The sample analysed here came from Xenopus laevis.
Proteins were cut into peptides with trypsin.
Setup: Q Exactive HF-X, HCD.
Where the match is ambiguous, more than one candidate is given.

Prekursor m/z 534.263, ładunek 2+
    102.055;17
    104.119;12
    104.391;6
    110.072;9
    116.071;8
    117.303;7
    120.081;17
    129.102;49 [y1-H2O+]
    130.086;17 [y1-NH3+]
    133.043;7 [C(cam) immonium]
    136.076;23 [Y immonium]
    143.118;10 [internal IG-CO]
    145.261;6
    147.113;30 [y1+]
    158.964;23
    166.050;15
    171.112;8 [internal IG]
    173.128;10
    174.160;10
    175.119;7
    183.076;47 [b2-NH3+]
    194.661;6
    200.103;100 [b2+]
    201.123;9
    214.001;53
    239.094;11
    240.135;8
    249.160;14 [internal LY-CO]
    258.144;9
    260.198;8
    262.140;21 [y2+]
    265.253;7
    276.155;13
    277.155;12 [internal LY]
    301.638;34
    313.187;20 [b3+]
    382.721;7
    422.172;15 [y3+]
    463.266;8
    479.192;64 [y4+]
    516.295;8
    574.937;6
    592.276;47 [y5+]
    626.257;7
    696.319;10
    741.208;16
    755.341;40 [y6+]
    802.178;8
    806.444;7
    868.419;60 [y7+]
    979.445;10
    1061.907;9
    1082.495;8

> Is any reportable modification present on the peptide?
Yep: carbamidomethylation on C7.

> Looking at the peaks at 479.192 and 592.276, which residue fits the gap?
Observed difference: 113.084. Matching residue: leucine or isoleucine (L/I). Residue mass: 113.084.

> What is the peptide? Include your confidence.
AQLYIGC[Carbamidomethyl]DK, 0.99

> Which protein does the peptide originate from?
Thrombospondin-1 (XELAEV_18040146mg, A0A974C964), residues 171 to 179 (not unique: other genes encoding it, 1).

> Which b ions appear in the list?
b2 and b3.

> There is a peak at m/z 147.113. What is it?
Peak m/z 147.113 -> y1+: the last residue (K), charge 1+.